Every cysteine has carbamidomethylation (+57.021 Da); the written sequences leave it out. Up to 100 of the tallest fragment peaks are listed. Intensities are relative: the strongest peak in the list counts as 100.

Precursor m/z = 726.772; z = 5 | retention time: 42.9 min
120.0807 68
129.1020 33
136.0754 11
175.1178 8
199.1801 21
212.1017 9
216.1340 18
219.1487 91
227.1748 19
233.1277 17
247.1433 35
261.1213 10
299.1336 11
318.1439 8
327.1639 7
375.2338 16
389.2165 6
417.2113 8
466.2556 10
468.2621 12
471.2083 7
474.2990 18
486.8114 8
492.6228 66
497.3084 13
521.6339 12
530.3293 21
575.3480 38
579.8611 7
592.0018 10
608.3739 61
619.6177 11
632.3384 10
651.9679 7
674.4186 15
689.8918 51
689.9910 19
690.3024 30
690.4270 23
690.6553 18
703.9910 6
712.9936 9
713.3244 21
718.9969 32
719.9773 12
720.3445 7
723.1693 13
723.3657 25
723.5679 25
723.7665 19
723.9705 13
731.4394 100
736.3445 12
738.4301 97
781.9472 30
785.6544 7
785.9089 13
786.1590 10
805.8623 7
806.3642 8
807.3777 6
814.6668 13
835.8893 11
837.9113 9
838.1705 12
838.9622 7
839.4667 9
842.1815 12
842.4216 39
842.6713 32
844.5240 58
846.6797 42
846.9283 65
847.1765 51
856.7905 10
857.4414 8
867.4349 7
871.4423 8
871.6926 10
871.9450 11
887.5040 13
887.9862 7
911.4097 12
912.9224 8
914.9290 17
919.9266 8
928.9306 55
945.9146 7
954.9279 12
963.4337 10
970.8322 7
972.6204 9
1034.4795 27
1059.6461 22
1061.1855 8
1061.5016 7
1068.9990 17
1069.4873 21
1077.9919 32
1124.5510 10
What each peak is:
mz,ion
731.44,y7
738.43,y14++
219.15,a2
120.08,immonium F
492.62,y14+++
608.37,y12++
844.52,y8
928.93,b15++
575.35,y5
247.14,b2
719.00,b18+++
1077.99,b18++
781.95,y15++
1034.48,b17++
723.57,precursor-NH3^5 M+1
723.37,precursor-NH3^5
1059.65,y10
1069.49,b18-NH3++
530.33,y10++
723.77,precursor-NH3^5 M+2
689.99,b17+++
216.13,internal-SK
474.30,y4
233.13,internal-PY-CO
1069.00,b18-H2O++
375.23,y3
674.42,y6
723.97,precursor-NH3^5 M+3
723.17,precursor-H2O^5
887.50,y17++
521.63,y15+++
136.08,immonium Y
299.13,internal-PNS
619.62,b15+++
835.89,b14++
963.43,b8
632.34,internal-PYGVSK
592.00,y17+++
856.79,y23+++
261.12,internal-PY
839.47,y16++ M+1
972.62,y9
212.10,internal-PN
318.14,internal-PYG
486.81,y9++
919.93,b15-H2O++
175.12,y1
417.21,internal-PYGV
970.83,y26+++
720.34,b6
651.97,b16+++
838.96,y16++
579.86,y11++
807.38,b13++
Peptide call: FVEDTKNEVHEREGWPNSPYGVSKLGVTVLSR (confidence 0.99)
Formula: C161H249N45O51; Theoretical neutral mass: 3628.8274 Da; Protein: Carbonyl reductase [NADPH] 3 (CBR3, O75828); Residues: 175-206; Species: Homo sapiens; Neutral mass: 3628.824 Da; Order not shown by the fragments: F1-V2, E3-K6, N7-E8, H10-E13, P19-Y20, L30-S31

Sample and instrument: Organism of origin: Homo sapiens. Digestion enzyme: trypsin. The fragments were produced by HCD.